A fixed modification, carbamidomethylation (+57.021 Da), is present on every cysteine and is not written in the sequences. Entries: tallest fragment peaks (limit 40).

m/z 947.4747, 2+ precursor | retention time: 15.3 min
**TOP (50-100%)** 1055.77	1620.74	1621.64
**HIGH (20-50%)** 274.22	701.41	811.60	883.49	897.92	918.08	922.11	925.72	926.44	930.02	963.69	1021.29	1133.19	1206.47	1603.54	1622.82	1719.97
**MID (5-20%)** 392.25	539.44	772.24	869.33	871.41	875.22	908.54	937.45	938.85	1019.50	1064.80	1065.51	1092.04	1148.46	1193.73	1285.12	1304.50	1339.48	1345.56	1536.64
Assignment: TRENAEKFASSVQGDVR
Chance of being right: 0.90
Modified residues: none | Formula: C78H128N26O29 | Calculated mass: 1892.9341 Da | Precursor mass error: +0.4 ppm | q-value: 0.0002 | Source protein: Ketimine reductase mu-crystallin (Crym, Q9QYU4) | Residues: 169-185 | Precursor neutral mass: 1892.935 Da
Annotation:
| m/z | ion |
|---|---|
| 274.22 | y2 +VR |
| 1065.51 | y10 |
| 1193.73 | y11 +K |
| 701.41 | b6 |
| 1620.74 | b15 |
| 1719.97 | b16 +V |
| 1019.50 | a9 |
| 1621.64 | b15 iso1 |

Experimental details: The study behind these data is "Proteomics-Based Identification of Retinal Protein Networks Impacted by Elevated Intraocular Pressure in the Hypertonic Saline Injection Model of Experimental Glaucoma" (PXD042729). Organism: Rattus norvegicus. Proteins were proteolysed with trypsin. MS/MS acquired on LTQ Orbitrap Velos. MS2 resolution: low (0.5 m/z tolerance).